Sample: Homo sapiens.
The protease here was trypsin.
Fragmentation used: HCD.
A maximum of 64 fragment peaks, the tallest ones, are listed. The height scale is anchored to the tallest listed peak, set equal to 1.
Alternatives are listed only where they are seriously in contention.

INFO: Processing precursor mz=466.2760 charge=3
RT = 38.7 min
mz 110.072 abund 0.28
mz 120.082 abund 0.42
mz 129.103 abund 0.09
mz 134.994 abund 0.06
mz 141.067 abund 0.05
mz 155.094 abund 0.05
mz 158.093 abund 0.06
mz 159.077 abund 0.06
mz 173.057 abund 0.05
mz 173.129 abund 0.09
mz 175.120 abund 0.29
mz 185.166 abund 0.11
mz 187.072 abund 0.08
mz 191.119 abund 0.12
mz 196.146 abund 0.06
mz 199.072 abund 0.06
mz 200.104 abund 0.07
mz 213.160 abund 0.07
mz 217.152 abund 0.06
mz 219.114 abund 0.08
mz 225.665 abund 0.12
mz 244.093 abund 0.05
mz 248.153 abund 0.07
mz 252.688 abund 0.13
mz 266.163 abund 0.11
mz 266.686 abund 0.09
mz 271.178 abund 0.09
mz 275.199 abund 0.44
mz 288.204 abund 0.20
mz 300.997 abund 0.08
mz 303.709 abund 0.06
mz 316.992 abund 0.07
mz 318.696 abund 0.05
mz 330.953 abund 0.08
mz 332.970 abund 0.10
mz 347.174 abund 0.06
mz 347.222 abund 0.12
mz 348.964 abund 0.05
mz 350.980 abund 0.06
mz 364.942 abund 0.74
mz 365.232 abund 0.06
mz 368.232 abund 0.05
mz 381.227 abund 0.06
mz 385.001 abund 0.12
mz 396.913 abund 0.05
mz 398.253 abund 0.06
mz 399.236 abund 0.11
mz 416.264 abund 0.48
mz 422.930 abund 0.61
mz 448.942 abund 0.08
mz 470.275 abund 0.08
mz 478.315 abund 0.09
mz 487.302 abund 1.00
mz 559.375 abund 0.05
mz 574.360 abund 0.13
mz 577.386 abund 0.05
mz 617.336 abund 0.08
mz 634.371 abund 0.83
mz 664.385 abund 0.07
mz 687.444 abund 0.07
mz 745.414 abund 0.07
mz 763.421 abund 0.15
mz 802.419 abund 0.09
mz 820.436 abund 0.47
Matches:
  HKVLVGEFAQIR | confident, 99%
Modifications: none
Mass error: +5.4 ppm
Explained intensity: 59%
Protein match: Dynein regulatory complex protein 10 (IQCD, Q96DY2)
Species: Homo sapiens
Neutral mass: 1395.806 Da
Order not fixed by the main ion series: H1-K2
Assigned peaks:
mz,ion
110.07,immonium H
120.08,immonium F
158.09,y1-NH3
159.08,int. GE-CO
175.12,y1
185.17,int. VL-CO
187.07,int. GE
191.12,int. FA-CO
200.10,int. AQ
213.16,int. VL
219.11,int. FA
248.15,b2-H2O
266.16,b2
271.18,y2-NH3
288.20,y2
347.17,int. FAQ
347.22,b3-H2O
365.23,b3
398.25,y3-H2O
399.24,y3-NH3
416.26,y3
470.28,y4-NH3
478.32,b4
487.30,y4
559.38,b5-H2O
577.39,b5
634.37,y5
763.42,y6
802.42,y7-H2O
820.44,y7